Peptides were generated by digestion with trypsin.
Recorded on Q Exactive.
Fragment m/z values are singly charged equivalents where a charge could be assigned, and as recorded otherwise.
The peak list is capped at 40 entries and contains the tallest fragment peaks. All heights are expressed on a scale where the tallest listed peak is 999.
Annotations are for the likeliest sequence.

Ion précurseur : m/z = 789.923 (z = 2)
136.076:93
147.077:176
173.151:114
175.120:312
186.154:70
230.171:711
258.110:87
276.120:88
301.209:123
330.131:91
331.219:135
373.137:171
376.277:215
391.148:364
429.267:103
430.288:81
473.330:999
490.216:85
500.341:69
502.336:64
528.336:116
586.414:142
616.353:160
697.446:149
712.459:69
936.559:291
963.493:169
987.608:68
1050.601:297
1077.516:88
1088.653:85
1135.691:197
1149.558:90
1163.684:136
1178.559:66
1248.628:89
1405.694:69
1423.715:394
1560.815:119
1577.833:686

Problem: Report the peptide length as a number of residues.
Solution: 12 residues.

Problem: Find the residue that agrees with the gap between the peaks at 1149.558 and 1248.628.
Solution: Here the gap is 99.070, a match for valine (V) with its residue mass of 99.068.

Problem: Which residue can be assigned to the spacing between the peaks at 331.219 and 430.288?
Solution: With a residue mass of 99.068, valine (V) matches the gap of 99.069.

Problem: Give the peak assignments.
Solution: 473.330 (a3), 230.171 (tag ion), 175.120 (y1), 963.493 (y8), 616.353 (b4), 331.219 (b1), 1149.558 (y10), 1248.628 (y11), 1077.516 (b8), 430.288 (b2), 1178.559 (b9), 502.336 (y4)

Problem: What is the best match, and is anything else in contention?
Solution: [+229.1629]-TVADMNSETILR
Conf.: 0.99

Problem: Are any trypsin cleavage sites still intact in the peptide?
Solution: No, none.

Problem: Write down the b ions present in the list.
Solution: b1, b2, b4, b8 and b9.

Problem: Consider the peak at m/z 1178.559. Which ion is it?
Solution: What appears at m/z 1178.559 is b9, namely the first 9 residues (TVADMNSET), charge 1+.

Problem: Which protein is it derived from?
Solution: 4-hydroxy-tetrahydrodipicolinate synthase (dapA, Q0KCC6), residues 141 to 152.